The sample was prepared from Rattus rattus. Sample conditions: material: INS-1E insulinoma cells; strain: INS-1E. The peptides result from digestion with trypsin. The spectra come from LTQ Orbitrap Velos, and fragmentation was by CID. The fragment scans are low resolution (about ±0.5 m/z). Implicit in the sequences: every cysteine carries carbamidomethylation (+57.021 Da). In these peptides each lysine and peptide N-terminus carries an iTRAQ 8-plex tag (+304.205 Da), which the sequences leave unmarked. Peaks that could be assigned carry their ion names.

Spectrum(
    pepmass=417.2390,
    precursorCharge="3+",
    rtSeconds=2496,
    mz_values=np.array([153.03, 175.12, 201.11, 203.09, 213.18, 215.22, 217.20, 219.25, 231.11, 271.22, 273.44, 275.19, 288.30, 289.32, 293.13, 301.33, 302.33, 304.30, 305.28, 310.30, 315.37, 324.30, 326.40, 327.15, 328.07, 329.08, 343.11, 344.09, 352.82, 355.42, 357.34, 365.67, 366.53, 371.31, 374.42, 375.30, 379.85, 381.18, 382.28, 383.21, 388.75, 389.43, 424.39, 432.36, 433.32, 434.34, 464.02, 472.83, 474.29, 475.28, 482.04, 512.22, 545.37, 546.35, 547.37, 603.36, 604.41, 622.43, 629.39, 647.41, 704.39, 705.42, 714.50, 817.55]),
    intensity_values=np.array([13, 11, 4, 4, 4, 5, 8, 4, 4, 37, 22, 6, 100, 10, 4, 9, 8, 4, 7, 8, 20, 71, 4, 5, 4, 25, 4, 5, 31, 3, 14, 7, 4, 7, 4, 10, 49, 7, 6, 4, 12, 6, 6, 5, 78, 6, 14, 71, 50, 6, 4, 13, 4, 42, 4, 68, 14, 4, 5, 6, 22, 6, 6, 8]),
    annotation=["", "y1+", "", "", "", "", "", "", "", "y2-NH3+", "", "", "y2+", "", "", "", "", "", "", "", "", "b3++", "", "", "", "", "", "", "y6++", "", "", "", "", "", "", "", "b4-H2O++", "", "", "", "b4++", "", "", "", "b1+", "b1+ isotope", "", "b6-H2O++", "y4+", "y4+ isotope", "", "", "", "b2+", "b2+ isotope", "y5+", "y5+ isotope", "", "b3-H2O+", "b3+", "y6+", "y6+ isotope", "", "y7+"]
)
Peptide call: QLTEADLR
Chance of being right: 99%
Theoretical neutral mass: 1248.6981 Da | Matched intensity: 69% | Precursor neutral mass: 1248.695 Da